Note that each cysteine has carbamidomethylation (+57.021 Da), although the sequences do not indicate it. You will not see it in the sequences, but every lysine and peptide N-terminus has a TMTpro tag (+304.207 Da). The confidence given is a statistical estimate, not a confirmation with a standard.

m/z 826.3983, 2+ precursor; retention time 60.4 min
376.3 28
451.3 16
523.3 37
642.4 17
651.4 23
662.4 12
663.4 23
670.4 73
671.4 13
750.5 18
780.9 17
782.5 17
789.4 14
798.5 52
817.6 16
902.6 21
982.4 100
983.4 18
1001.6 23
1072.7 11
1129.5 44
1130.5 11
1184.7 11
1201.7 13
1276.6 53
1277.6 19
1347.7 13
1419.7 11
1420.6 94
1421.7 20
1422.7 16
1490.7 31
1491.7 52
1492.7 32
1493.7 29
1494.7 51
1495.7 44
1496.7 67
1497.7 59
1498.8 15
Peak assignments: y9 at 982.4, y10 at 1129.5, y11 at 1276.6, b1 at 376.3, b2 at 523.3, b3 at 670.4, b10 at 1420.6, a3 at 642.4, p-H2O^2 at 817.6, b3 13C at 671.4, y9 13C at 983.4, y10 13C at 1130.5, y11 13C at 1277.6, b10 13C at 1421.7
Peptide: AFFPACYSGDGR (fairly high)
Chemical formula: C68[13C]7H107N17[15N]2O21S | Cleavages seen: 4 of 11 | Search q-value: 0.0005 | Protein match: Vesicular inhibitory amino acid transporter (SLC32A1, Q9H598) | Taxon: Homo sapiens | Neutral mass: 1650.782 Da

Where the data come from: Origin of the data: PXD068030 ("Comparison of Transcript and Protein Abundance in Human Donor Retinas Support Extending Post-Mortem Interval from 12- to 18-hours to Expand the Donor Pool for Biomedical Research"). The sample under study is from Homo sapiens. Sample details: material: retina (macular punch inferior to fovea); mixed in multiplex: post-mortem interval 12 h and 18 h, 7 donors; fraction: high pH fraction 30% acetonitrile. Proteolytic enzyme: trypsin. These are CID spectra acquired on Orbitrap Eclipse. Expect fragment mass errors of up to 0.5 m/z.